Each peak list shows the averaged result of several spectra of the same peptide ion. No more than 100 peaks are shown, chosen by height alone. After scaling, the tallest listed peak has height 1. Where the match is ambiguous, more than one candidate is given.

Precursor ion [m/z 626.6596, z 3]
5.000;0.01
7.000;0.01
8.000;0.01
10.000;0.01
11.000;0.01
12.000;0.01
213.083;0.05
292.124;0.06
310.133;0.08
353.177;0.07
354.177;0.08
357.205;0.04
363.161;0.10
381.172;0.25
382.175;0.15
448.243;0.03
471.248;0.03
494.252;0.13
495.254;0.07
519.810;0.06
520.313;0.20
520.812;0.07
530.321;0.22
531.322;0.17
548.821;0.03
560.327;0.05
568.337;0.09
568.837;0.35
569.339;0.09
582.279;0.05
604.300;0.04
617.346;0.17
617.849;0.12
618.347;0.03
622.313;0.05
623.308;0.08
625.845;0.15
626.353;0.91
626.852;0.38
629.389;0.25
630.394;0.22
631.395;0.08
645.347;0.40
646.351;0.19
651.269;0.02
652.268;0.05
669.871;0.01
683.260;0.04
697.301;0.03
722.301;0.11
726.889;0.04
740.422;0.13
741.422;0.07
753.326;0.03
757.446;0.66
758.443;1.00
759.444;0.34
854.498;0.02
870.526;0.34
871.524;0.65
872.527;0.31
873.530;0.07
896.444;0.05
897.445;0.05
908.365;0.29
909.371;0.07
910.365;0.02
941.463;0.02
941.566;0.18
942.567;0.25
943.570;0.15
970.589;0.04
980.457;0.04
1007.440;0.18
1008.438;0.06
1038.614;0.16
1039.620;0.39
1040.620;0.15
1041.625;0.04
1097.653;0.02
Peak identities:
758.443  y7+
871.524  y8+
645.347  y6+
759.444  y7+ isotope
872.527  y8+ isotope
908.365  b8+
530.321  y5+
646.351  y6+ isotope
1007.440  b9+
740.422  y7-H2O+
722.301  b6+
354.177  int. PQAG
909.371  b8+ isotope
873.530  y8+ 2nd isotope
741.422  y7-H2O+ isotope
1008.438  b9+ isotope
582.279  int. PQAGEV
213.083  int. DP
357.205  y3-NH3+
726.889  y14++
970.589  y9+
910.365  b8+ 2nd isotope
854.498  y8-NH3+
651.269  b5+
669.871  y13-NH3++
Possible identities:
  FYDPQAGEVLIDGVNIK 0.99
Formula: C86H132N20O27 | Calculated monoisotopic mass: 1876.9571 Da | Cleavages seen: 8 of 16

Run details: In terms of species, the sample is from Zea mays. Fragmentation was carried out by CID.